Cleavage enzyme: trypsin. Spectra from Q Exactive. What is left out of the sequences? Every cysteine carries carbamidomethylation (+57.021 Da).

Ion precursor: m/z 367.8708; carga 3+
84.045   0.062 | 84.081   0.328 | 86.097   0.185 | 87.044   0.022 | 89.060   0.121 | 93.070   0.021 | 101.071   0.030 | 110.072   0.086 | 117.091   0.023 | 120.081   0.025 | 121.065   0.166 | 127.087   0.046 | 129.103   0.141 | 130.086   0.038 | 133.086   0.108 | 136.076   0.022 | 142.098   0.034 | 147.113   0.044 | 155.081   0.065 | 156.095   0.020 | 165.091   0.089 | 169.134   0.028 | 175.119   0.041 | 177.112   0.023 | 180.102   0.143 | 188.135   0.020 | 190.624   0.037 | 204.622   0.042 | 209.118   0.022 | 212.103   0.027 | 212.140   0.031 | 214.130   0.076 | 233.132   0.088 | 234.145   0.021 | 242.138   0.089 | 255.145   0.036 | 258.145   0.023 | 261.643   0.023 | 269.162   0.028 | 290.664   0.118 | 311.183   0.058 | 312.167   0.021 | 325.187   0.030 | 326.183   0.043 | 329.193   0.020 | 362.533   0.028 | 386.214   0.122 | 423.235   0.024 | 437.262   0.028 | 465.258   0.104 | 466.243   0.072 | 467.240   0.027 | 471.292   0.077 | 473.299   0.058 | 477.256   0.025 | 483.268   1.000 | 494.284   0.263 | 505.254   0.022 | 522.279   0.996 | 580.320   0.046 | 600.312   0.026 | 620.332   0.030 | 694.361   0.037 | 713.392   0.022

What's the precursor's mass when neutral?
Neutral mass: 1100.591 Da; formula: (m/z − 1.00728) × 3.

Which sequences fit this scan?
RGPPGGPPGGPR (99%)

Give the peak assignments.
127.087 (int. GP-CO), 155.081 (int. GP), 156.095 (b3^2), 175.119 (y1), 204.622 (b4^2), 212.103 (int. PGG), 214.130 (b2), 233.132 (b5^2), 242.138 (y5^2), 255.145 (y2-NH3), 261.643 (b6^2), 290.664 (y6^2), 311.183 (b3), 312.167 (y3-NH3), 329.193 (y3), 386.214 (y4), 437.262 (a5), 465.258 (b5), 466.243 (y5-NH3), 483.268 (y5), 494.284 (a6), 505.254 (b6-NH3), 522.279 (b6), 580.320 (y6), 694.361 (y8)

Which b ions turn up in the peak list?
b2, b3, b4, b5 and b6.